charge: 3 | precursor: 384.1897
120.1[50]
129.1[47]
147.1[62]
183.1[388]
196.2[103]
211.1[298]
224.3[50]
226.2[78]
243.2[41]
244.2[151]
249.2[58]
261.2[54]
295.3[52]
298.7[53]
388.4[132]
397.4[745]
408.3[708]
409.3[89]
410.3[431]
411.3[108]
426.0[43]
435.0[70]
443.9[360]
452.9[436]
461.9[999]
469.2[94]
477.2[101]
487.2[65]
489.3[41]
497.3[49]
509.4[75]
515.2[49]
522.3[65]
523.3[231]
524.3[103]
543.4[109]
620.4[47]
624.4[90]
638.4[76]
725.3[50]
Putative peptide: EVEHFTFNK
Conf.: near certain
Mods: none; Mass error: +1.6 ppm; Stretches of unproven order: E1-V2, H4-F5
Ions assigned: 147.1 [y(1)+] | 261.2 [y(2)+] | 408.3 [y(3)+] | 509.4 [y(4)+] | 397.4 [y(6)++] | 461.9 [y(7)++] | 129.1 [y(1)-H2O+] | 243.2 [y(2)-H2O+] | 244.2 [y(2)-NH3+] | 388.4 [y(6)-H2O++] | 452.9 [y(7)-H2O++] | 211.1 [b(2)-H2O+] | 477.2 [b(4)-H2O+] | 624.4 [b(5)-H2O+] | 725.3 [b(6)-H2O+] | 120.1 [immonium F] | 409.3 [y(3)+ isotope]

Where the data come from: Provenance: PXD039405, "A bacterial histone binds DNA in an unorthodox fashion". Recorded for this sample: organism: Bdellovibrio bacteriovorus; material: cells; extract: sucrose gradient top fraction (soluble cytosolic proteins); method: LTQ Orbitrap Velos, CID, 120 min stepped gradient. The digesting enzyme was trypsin. Dissociation method: CID. MS2 resolution: low (0.5 m/z tolerance).